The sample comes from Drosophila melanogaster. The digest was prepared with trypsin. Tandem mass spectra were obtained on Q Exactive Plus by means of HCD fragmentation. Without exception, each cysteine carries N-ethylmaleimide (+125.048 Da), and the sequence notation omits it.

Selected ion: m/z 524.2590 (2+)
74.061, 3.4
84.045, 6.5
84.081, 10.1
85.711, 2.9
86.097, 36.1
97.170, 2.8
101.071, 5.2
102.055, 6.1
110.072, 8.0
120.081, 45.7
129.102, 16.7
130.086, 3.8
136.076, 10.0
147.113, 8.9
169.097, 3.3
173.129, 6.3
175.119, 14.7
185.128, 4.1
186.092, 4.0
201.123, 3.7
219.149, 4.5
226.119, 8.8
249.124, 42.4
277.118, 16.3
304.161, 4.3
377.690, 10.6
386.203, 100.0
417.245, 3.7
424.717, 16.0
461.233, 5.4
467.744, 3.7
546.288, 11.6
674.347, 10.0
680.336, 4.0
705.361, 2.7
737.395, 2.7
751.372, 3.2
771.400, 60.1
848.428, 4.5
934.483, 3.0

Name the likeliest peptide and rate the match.
- FEPQEIER | firm

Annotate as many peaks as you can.
| m/z | ion |
|---|---|
| 84.045 | imm. E-H2O |
| 86.097 | imm. L/I |
| 101.071 | imm. Q |
| 102.055 | imm. E |
| 120.081 | imm. F |
| 175.119 | y1 |
| 226.119 | internal-PQ |
| 249.124 | a2 |
| 277.118 | b2 |
| 304.161 | y2 |
| 377.690 | y6-NH3²⁺ |
| 386.203 | y6²⁺ |
| 417.245 | y3 |
| 546.288 | y4 |
| 674.347 | y5 |
| 771.400 | y6 |

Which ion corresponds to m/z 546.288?
The peak at m/z 546.288 comes from y4, that is, the last 4 residues (EIER), charge 1+.

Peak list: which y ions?
y1, y2, y3, y4, y5 and y6.